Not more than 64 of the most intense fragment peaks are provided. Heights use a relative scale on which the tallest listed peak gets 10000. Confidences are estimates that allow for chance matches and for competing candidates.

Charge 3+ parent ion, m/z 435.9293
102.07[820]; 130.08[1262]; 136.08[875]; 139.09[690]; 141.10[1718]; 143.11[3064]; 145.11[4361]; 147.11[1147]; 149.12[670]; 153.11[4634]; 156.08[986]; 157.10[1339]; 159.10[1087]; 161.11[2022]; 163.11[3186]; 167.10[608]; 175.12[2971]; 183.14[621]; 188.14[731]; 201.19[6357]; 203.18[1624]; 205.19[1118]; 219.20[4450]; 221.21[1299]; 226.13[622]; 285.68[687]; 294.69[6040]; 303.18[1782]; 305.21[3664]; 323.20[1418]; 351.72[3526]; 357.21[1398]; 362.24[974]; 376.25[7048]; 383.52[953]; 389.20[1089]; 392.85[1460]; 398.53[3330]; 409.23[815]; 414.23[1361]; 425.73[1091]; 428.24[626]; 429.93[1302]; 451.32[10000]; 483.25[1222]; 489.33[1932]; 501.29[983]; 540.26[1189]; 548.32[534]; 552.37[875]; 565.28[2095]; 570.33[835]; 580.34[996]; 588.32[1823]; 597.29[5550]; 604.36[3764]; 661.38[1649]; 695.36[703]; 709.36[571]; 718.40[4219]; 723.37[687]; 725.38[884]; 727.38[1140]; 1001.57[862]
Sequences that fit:
- (itraq8)-ALDGGHK(itraq8) (99%)
Modified residues: an iTRAQ 8-plex tag on the N-terminus and an iTRAQ 8-plex tag on K7; Calculated monoisotopic mass: 1304.7662 Da; Share of listed intensity explained: 36%; Backbone bonds with an ion: 6 of 6; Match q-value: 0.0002; Order not fixed by the main ion series: none
Peak identities: y(2)^2 = 294.69; whole tag = 305.21; y(3)^2 = 323.20; y(4)^2 = 351.72; b(1) = 376.25; y(5)^2 = 409.23; b(6)^2 = 428.24; parent-18^3 = 429.93; y(1) = 451.32; b(2) = 489.33; b(3) = 604.36; b(4) = 661.38; b(5) = 718.40

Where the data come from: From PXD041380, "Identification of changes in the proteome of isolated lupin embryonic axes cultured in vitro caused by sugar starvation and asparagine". Species listed for the study: Lupinus albus and Lupinus mutabilis. Cleavage enzyme: trypsin. Spectra from Q Exactive.